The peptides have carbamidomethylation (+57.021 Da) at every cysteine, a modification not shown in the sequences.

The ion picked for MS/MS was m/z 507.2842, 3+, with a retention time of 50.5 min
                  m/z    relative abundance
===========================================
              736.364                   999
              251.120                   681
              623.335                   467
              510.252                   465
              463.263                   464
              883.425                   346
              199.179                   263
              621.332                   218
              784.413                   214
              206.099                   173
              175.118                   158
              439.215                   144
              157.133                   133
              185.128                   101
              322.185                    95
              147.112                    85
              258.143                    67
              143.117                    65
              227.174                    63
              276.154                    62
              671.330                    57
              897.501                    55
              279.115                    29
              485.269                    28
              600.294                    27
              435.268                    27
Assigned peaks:
y(1)	147.112
y(2)	276.154
y(3)	439.215
y(4)	510.252
y(5)	623.335
b(2)	185.128
b(7)	671.330
b(8)	784.413
b(9)	897.501
y(2)-H2O	258.143
a(2)	157.133
Best hit: ALDKN[Deamidated]AGLLLAYEK
Certainty: fairly high, 90%
Not ruled out: -
Modified residues: deamidation on N5
Molecular formula: C69H114N16O22
Precursor error: +0.9 ppm
Intensity explained: 34%
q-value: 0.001
Neutral mass: 1518.831 Da
Stretches of unproven order: A1-L2, D3-G7

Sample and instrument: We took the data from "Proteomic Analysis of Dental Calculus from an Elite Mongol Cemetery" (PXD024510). Sample conditions: organism: Homo sapiens; material: dental calculus (archaeological); extract: SP3 protein extraction, trypsin digest. Peptides were generated by digestion with trypsin. Data acquired on Q Exactive.